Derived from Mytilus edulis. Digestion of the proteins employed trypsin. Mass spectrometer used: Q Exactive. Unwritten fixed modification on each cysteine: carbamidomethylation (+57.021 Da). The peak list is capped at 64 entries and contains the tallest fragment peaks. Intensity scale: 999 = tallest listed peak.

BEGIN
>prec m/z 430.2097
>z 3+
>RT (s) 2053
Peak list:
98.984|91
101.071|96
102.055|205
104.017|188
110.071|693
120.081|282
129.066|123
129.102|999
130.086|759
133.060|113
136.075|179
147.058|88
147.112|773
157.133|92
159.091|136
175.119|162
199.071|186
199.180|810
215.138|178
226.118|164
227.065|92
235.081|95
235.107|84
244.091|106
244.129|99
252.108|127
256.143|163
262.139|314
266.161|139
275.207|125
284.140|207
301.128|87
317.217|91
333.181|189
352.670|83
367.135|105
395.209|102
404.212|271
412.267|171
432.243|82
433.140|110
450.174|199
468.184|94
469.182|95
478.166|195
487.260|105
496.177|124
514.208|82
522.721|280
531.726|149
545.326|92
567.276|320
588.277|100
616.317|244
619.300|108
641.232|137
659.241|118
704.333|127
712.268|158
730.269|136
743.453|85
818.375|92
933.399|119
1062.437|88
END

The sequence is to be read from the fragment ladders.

With m/z 430.2097 and charge 3+, the precursor has a neutral mass of 1287.607 Da.

The y-ion series, read from the C-terminus, with a start of 19.018 (water plus a proton):
y1 147.112: +128.094 = K
y2 262.139: +115.027 = D
y4 404.212: +142.073 = a gap consistent with A + A
y5 567.276: +163.064 = Y
y6 704.333: +137.057 = H
y7 818.375: +114.042 = N
y8 933.399: +115.024 = D
y9 1062.437: +129.038 = E
Step from the final y ion to the whole peptide (MH+): 226.18 = a gap consistent with L/I + L/I

What the steps support is <226.18>EDNHY<142.073>DK; they leave the rest open.

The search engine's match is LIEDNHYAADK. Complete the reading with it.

LI accounts for the 226.18 gap (calc. 226.168).
AA accounts for the 142.073 gap (calc. 142.074).
Calculated mass 1287.610 Da; observed 1287.607 Da.

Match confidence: almost certain, 99%
Annotated peaks: 147.112 y(1) | 262.139 y(2) | 404.212 y(4) | 567.276 y(5) | 284.140 y(5)²⁺ | 704.333 y(6) | 352.670 y(6)²⁺ | 818.375 y(7) | 933.399 y(8) | 1062.437 y(9) | 531.726 y(9)²⁺ | 129.102 y(1)-H2O | 130.086 y(1)-NH3 | 244.129 y(2)-H2O | 522.721 y(9)-H2O²⁺ | 199.180 a(2) | 235.107 internal YA | 252.108 internal NH | 301.128 internal HY | 367.135 internal DNH | 496.177 internal EDNH | 102.055 immonium E | 110.071 immonium H | 136.075 immonium Y